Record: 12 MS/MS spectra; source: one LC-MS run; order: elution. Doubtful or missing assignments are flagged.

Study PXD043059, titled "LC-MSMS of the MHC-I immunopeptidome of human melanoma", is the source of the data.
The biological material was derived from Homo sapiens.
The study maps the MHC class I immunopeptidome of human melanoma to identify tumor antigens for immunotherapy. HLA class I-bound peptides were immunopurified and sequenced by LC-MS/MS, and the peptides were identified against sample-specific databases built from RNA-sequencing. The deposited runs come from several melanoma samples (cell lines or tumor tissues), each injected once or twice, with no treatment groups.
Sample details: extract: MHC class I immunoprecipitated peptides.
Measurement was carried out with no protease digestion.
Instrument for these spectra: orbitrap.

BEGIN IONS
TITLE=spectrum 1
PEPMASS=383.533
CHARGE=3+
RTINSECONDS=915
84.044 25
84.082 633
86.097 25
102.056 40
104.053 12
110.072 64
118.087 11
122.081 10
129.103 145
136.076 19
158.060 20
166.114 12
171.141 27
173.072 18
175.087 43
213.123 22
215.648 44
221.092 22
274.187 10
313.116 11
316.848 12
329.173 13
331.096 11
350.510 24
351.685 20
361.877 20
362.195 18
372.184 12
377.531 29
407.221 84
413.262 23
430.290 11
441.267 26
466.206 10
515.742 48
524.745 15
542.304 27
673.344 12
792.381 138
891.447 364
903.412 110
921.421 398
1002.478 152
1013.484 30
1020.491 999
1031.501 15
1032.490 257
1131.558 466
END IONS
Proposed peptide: KESNMERRV
Confidence in the match: 95%
Alternatives: none found
Interpreted peaks:
- imm. E-H2O, 84.044
- imm. K-NH3, 84.082
- imm. E, 102.056
- imm. M, 104.053
- y1, 118.087
- y3++, 215.648
- y2, 274.187
- prec-H2O+++, 377.531
- y3-NH3, 413.262
- y3, 430.290
- y4-NH3, 542.304
- y5-NH3, 673.344
- y7, 891.447
- y8-H2O, 1002.478
- b8-H2O, 1013.484
- y8, 1020.491
- b8, 1031.501

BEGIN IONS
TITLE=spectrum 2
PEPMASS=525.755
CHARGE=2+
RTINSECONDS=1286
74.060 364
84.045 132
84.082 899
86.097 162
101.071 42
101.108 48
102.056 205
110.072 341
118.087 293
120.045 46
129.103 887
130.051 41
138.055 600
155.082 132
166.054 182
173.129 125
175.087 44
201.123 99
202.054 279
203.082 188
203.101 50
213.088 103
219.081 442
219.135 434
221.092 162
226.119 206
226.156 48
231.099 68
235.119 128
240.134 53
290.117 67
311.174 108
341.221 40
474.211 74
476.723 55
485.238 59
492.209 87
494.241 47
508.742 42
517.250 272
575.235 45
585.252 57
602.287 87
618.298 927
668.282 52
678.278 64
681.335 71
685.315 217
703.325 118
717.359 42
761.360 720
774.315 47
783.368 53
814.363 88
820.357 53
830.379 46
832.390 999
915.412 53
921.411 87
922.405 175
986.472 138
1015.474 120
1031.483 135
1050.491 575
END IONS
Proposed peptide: KETDQTETV
Confidence in the match: 90%
Alternatives: none found
Interpreted peaks:
- imm. T, 74.060
- imm. E-H2O, 84.045
- imm. K-NH3, 84.082
- imm. Q, 101.071
- a1, 101.108
- imm. E, 102.056
- y1, 118.087
- y2-H2O, 201.123
- y2, 219.135
- b2-H2O, 240.134
- b4, 474.211
- b5-NH3, 585.252
- b5, 602.287
- b6-H2O, 685.315
- b6, 703.325
- b7-H2O, 814.363
- b8-H2O, 915.412
- y8, 922.405

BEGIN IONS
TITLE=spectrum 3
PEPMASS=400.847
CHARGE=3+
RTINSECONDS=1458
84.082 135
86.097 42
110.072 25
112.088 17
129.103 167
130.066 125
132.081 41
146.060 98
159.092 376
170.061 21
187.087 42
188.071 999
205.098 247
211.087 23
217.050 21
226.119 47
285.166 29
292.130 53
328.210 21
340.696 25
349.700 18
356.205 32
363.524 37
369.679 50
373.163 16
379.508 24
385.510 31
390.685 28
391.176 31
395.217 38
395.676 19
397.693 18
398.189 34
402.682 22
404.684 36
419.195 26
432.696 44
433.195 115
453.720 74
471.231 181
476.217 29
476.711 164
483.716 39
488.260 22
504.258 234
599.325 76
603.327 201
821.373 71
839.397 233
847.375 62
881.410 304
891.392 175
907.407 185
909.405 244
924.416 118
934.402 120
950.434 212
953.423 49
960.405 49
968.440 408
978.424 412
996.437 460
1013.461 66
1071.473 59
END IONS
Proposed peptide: unidentified

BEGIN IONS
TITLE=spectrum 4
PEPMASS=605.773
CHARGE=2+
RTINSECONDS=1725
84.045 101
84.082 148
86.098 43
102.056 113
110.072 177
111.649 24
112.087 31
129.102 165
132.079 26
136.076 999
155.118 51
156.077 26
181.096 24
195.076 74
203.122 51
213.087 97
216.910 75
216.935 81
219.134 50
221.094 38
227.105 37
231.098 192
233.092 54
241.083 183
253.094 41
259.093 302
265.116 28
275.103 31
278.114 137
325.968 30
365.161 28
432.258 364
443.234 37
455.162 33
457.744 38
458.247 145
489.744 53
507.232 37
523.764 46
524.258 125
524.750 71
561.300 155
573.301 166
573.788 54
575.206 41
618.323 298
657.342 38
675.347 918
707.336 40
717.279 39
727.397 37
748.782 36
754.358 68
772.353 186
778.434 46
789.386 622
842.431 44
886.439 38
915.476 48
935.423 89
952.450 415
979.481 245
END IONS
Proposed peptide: EEYNGGEGRTV
Confidence in the match: 99%
Alternatives: none found
Interpreted peaks:
- imm. E-H2O, 84.045
- a1, 102.056
- imm. R-NH3, 112.087
- imm. Y, 136.076
- y2, 219.134
- a2, 231.098
- b2-H2O, 241.083
- b2, 259.093
- internal-YN, 278.114
- y4, 432.258
- y5, 561.300
- b5-H2O, 575.206
- y6, 618.323
- y7, 675.347
- y8-NH3, 772.353
- y8, 789.386
- y9-NH3, 935.423
- y9, 952.450

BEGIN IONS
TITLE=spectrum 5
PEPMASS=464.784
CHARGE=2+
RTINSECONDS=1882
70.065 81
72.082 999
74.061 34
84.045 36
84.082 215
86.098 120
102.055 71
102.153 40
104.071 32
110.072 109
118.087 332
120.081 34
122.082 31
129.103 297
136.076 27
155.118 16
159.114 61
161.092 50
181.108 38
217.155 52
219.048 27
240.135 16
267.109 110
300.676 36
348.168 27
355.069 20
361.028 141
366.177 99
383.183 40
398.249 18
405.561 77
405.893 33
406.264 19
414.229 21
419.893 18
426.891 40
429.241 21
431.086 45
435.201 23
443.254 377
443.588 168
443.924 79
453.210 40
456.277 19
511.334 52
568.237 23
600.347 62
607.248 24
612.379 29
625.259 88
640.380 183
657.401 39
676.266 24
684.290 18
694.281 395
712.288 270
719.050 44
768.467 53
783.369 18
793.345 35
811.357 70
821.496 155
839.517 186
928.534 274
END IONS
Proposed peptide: RLQLEKAA
Confidence in the match: 55%
Alternatives: none found
Interpreted peaks:
- imm. E-H2O, 84.045
- imm. K-NH3, 84.082
- imm. L/I, 86.098
- imm. E, 102.055
- y2, 161.092
- b3, 398.249
- prec-NH3++, 456.277
- b4, 511.334
- a5, 612.379
- b5, 640.380
- b6, 768.467
- b7-H2O, 821.496
- b7, 839.517

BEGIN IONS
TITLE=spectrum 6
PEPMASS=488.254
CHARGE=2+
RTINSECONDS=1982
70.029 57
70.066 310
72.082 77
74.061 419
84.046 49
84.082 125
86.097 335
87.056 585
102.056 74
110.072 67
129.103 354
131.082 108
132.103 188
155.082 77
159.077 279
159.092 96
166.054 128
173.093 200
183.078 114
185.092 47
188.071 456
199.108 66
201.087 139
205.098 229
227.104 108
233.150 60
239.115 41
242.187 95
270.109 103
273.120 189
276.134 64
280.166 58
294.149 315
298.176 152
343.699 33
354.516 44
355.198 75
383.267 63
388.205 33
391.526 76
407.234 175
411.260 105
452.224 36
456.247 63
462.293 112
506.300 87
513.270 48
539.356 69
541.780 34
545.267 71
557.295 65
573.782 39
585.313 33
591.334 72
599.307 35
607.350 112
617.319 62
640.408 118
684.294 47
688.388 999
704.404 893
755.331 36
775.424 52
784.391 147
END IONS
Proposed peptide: EASPEKTTL
Confidence in the match: 98%
Alternatives: none found
Interpreted peaks:
- imm. P, 70.066
- imm. T, 74.061
- imm. E-H2O, 84.046
- imm. K-NH3, 84.082
- imm. L/I, 86.097
- a1, 102.056
- y1, 132.103
- a2, 173.093
- b2-H2O, 183.078
- b2, 201.087
- y2, 233.150
- b3-H2O, 270.109
- internal-PEK, 355.198
- internal-PEKT, 456.247
- y4, 462.293
- internal-PEKTT, 557.295
- y5, 591.334
- y6, 688.388
- y7, 775.424

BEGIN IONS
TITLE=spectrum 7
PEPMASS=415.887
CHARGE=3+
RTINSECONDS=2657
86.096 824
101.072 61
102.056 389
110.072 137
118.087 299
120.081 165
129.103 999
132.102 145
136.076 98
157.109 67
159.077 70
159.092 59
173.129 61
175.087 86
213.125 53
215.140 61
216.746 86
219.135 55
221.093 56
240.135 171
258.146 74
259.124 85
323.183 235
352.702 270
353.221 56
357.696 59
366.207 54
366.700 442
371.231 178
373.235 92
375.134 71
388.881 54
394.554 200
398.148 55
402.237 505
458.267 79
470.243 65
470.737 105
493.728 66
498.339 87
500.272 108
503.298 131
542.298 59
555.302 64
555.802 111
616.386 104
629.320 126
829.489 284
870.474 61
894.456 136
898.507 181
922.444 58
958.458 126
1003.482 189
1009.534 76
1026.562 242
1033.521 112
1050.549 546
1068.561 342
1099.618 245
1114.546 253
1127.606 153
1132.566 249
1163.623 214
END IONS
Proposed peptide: no reliable match

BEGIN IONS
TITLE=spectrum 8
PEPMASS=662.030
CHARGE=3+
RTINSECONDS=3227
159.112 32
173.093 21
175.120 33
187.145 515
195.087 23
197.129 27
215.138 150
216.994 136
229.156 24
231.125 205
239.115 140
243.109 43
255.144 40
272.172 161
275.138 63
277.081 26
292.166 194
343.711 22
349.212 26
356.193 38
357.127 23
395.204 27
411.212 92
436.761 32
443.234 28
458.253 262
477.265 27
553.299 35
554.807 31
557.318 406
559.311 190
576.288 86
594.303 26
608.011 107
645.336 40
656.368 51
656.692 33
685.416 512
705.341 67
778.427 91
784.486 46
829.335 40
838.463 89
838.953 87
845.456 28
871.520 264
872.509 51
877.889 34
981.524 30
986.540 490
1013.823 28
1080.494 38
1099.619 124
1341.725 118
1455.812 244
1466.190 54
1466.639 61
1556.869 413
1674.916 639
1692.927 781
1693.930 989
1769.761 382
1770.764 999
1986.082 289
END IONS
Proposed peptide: YKHTLNQIDSVKVWPR
Confidence in the match: 99%
Alternatives: none found
Interpreted peaks:
- y1, 175.120
- internal-TL-CO, 187.145
- internal-TL-H2O, 197.129
- internal-TL, 215.138
- internal-HT, 239.115
- internal-NQ, 243.109
- y2-NH3, 255.144
- y2, 272.172
- b2-NH3, 275.138
- b2, 292.166
- internal-LNQ, 356.193
- b3-H2O, 411.212
- b7++, 443.234
- y3, 458.253
- y4, 557.318
- y5, 685.416
- y13++, 778.427
- y6, 784.486
- y14-NH3++, 838.463
- y7, 871.520
- b8-NH3, 981.524
- y8, 986.540
- y9, 1099.619
- y11, 1341.725
- y14-H2O, 1674.916
- y14, 1692.927
- y14 13C, 1693.930

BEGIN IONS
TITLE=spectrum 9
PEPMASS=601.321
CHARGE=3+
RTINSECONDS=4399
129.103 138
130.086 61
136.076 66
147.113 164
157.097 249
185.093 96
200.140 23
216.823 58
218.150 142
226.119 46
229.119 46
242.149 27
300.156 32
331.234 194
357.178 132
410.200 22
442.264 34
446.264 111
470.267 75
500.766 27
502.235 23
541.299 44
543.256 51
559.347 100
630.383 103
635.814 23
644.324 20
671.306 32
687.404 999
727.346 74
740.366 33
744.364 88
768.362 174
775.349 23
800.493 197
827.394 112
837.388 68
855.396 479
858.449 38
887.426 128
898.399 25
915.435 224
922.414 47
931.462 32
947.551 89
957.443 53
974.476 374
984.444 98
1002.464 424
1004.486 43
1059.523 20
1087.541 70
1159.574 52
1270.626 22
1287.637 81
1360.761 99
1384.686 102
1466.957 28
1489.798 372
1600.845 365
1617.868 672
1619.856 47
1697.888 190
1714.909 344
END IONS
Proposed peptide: SPQEREQFLGALDLAK
Confidence in the match: 99%
Alternatives: none found
Interpreted peaks:
- y1-H2O, 129.103
- y1-NH3, 130.086
- y1, 147.113
- a2, 157.097
- b2, 185.093
- y2-H2O, 200.140
- y2, 218.150
- internal-PQ, 226.119
- internal-LD, 229.119
- internal-LGA, 242.149
- internal-ALD, 300.156
- y3, 331.234
- internal-GALD, 357.178
- y4, 446.264
- internal-QERE, 543.256
- y5, 559.347
- y6, 630.383
- y7, 687.404
- b6, 727.346
- internal-PQEREQ, 768.362
- y8, 800.493
- b7-H2O, 837.388
- b7, 855.396
- y9, 947.551
- a8, 974.476
- b8-H2O, 984.444
- b8, 1002.464
- y12, 1360.761
- y13, 1489.798
- y14-NH3, 1600.845
- y14, 1617.868
- y15-NH3, 1697.888
- y15, 1714.909

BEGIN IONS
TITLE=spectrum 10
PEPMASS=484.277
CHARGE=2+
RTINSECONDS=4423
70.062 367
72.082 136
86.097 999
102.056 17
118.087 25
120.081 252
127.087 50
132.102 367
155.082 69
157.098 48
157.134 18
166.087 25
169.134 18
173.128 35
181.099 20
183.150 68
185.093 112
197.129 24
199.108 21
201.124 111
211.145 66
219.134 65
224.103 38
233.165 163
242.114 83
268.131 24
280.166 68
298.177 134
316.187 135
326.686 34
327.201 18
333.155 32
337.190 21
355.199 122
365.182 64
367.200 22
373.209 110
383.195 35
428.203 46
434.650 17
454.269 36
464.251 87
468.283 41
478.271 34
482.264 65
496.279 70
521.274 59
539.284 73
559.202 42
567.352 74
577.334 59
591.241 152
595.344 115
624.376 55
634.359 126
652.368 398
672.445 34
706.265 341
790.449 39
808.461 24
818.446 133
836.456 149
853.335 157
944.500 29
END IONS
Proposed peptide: LPSPTVGPSL
Confidence in the match: 50%
Alternatives: GPLDVLGPSL (45%)
Interpreted peaks for the first candidate:
- imm. V, 72.082
- imm. L/I, 86.097
- internal-GP-CO, 127.087
- y1, 132.102
- internal-GP, 155.082
- internal-VG, 157.098
- internal-PT-H2O, 181.099
- a2, 183.150
- internal-PS, 185.093
- internal-PT, 199.108
- y2-H2O, 201.124
- b2, 211.145
- y2, 219.134
- internal-GPS-H2O, 224.103
- internal-GPS, 242.114
- b3-H2O, 280.166
- b3, 298.177
- y3, 316.187
- y4-H2O, 355.199
- y4, 373.209
- internal-PSPT, 383.195
- y5-H2O, 454.269
- a5, 468.283
- b5-H2O, 478.271
- internal-PSPTV, 482.264
- b5, 496.279
- internal-PSPTVG, 539.284
- a6, 567.352
- b6-H2O, 577.334
- b6, 595.344
- a7, 624.376
- b7-H2O, 634.359
- b7, 652.368
- a9, 808.461
- b9-H2O, 818.446
- b9, 836.456

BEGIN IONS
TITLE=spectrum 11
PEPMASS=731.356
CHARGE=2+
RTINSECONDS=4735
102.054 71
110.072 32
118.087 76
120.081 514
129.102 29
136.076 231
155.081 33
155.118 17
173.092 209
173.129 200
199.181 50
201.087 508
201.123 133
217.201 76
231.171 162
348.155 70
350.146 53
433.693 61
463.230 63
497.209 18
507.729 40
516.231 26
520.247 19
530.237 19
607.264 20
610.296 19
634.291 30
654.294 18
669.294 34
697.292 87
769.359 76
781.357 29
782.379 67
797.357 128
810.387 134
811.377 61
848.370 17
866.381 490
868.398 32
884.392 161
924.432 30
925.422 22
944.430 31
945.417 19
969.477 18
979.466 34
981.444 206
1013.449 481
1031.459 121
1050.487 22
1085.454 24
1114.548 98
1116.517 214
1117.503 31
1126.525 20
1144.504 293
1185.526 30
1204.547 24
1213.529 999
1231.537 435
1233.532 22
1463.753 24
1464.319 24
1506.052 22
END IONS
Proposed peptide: AEFPDHLGGGYSIV
Confidence in the match: 99%
Alternatives: none found
Interpreted peaks:
- imm. E, 102.054
- imm. H, 110.072
- y1, 118.087
- imm. F, 120.081
- imm. Y, 136.076
- a2, 173.092
- internal-SI-CO, 173.129
- b2, 201.087
- internal-SI, 201.123
- y2, 231.171
- b3, 348.155
- internal-PDH, 350.146
- internal-PDHL, 463.230
- b12-H2O++, 607.264
- b6, 697.292
- b7, 810.387
- b9, 924.432
- b10, 981.444
- y11, 1114.548
- a11, 1116.517
- b11, 1144.504
- b12-H2O, 1213.529
- b12, 1231.537

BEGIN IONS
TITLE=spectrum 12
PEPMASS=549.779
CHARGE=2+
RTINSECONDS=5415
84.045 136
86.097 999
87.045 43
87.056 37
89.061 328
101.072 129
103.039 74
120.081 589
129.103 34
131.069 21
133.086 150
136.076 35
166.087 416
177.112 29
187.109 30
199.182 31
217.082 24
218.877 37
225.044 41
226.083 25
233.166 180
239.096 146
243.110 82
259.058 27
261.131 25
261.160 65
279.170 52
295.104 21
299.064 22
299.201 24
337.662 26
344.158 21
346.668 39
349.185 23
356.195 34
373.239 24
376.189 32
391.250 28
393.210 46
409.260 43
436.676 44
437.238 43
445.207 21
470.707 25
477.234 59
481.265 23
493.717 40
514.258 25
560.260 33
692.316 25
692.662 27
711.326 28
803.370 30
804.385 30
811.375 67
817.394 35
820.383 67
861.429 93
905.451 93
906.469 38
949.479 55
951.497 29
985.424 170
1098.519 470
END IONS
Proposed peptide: LFDTTNQLF
Confidence in the match: 95%
Alternatives: none found
Interpreted peaks:
- imm. Q-NH3, 84.045
- imm. L/I, 86.097
- imm. N, 87.056
- imm. Q, 101.072
- imm. F, 120.081
- y1, 166.087
- internal-DT, 217.082
- a2, 233.166
- internal-NQ, 243.110
- b2, 261.160
- y2, 279.170
- internal-TNQ, 344.158
- internal-NQL, 356.195
- b3, 376.189
- internal-TTNQ, 445.207
- b4, 477.234
- b7, 820.383